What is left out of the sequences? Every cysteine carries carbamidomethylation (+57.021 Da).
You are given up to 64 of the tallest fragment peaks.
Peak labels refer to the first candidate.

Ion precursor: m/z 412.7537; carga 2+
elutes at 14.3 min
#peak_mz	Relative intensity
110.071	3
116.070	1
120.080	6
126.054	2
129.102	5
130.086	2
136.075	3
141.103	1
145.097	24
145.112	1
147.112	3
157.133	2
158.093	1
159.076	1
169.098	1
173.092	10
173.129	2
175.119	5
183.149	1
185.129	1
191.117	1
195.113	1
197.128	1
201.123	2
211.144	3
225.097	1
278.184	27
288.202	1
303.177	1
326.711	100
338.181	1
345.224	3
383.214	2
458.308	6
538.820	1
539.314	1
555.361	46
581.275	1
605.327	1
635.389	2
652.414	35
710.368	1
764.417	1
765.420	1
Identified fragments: {"175.119": "y1", "345.224": "y3", "458.308": "y4", "555.361": "y5", "278.184": "y5^2", "652.414": "y6", "326.711": "y6^2", "173.092": "b2", "158.093": "y1-NH3", "635.389": "y6-NH3", "145.097": "a2", "141.103": "int(AP-CO)", "169.098": "int(AP)", "183.149": "int(PL-CO)", "195.113": "int(PP)", "211.144": "int(PL)"}
Possible peptides: {"TAPPLVAR": "almost certain"}
Mods: none
Elemental formula: C37H65N11O10
Calculated mass: 823.4916 Da
Cleavages seen: 5 of 7
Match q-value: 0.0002
Source protein: Sidoreflexin (SFXN2, A0A8D2ZY11)
Protein positions: 168-175
Species: Scophthalmus maximus
Residues the ladder does not order: T1-A2, V6-A7

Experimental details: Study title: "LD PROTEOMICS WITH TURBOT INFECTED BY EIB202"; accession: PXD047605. The origin of the sample is Scophthalmus maximus. Conditions of this sample: material: liver lipid droplets; time: 48 hours post-injection; treatment: PBS injection (control). Protein cleavage by trypsin. These are HCD spectra acquired on Q Exactive HF.